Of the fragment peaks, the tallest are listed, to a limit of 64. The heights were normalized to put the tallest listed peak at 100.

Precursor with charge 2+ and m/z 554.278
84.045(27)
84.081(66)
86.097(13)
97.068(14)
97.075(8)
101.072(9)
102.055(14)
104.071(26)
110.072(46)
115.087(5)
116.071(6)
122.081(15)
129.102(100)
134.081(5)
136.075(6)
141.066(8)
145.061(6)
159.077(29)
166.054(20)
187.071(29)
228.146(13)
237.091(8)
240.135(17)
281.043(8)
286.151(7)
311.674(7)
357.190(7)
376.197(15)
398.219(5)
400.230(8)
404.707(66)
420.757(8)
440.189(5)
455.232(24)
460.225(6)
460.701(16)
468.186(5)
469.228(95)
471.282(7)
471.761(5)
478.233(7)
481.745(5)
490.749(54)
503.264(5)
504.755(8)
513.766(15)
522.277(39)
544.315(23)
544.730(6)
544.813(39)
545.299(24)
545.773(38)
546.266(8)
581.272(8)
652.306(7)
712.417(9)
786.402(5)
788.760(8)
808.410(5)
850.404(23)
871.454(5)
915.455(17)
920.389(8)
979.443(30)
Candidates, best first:
* KESERLQAM[Oxidation], probability 0.90
Explained intensity: 29%
Bonds covered: 5 of 8
From protein: Forkhead box protein P4 (FOXP4, Q8IVH2)
Protein positions: 358-366
Protein's organism: Homo sapiens
Neutral mass: 1106.541 Da
Order not fixed by the main ion series: S3-R5, L6-Q7
Fragment annotation: 84.045 is E-H2O immonium, 84.081 is K-NH3 immonium, 86.097 is L/I immonium, 101.072 is Q immonium, 102.055 is E immonium, 166.054 is y1, 237.091 is y2, 240.135 is b2-H2O, 460.225 is y4-H2O, 471.761 is b8^2+, 478.233 is y4, 522.277 is precursor-CH4SO^2+, 545.773 is precursor-NH3^2+, 850.404 is y7, 871.454 is b7, 915.455 is y8-CH4SO, 979.443 is y8

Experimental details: organism=Homo sapiens. Recorded for this sample: strain: HMy2.C1R transfected with HLA-B*40:02; material: B lymphoblastoid cells; extract: HLA class I-bound peptides (W6/32 immunoaffinity, acid elution). Enzyme: none (no digestion step). Spectra from Q Exactive, fragmentation method HCD.